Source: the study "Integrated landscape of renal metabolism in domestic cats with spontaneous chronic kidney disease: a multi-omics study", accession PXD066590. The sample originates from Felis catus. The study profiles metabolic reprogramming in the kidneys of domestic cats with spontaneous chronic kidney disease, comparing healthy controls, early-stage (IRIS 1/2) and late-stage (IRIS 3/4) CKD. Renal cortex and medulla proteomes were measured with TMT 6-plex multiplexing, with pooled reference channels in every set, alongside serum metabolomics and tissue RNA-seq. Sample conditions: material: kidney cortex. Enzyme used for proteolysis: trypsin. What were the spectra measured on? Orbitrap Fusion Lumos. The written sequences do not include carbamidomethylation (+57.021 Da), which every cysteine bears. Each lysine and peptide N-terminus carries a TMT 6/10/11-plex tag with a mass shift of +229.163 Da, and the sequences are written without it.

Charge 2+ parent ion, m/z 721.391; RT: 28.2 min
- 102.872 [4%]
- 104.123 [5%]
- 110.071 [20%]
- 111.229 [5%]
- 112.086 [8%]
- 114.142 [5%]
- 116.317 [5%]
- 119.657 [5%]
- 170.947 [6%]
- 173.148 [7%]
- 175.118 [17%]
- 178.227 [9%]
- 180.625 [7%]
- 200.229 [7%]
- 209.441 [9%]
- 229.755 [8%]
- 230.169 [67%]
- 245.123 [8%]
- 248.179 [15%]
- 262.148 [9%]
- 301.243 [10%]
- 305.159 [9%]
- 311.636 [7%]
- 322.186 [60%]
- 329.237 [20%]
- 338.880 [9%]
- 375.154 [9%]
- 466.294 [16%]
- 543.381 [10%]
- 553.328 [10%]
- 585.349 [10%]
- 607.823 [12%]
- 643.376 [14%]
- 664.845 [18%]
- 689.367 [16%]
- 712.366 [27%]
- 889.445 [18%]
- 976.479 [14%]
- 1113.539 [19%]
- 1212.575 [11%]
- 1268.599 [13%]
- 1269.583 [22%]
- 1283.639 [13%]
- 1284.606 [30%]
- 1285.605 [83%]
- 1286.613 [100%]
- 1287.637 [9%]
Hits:
#1 VHSPQQVDFR, probability 99%
Monoisotopic mass: 1440.7677 Da
Cleavages seen: 5 of 9
Source protein: Myosin light chain kinase, smooth muscle (MYLK, A0ABI7XV90)
Protein's organism: Felis catus
Stretches of unproven order: P4-D8
Assignments: 110.071 is imm. H, 112.086 is imm. R-NH3, 175.118 is y1, 230.169 is whole tag, 301.243 is a1, 305.159 is y2-NH3, 322.186 is y2, 329.237 is b1, 466.294 is b2, 553.328 is b3, 889.445 is y7, 976.479 is y8, 1113.539 is y9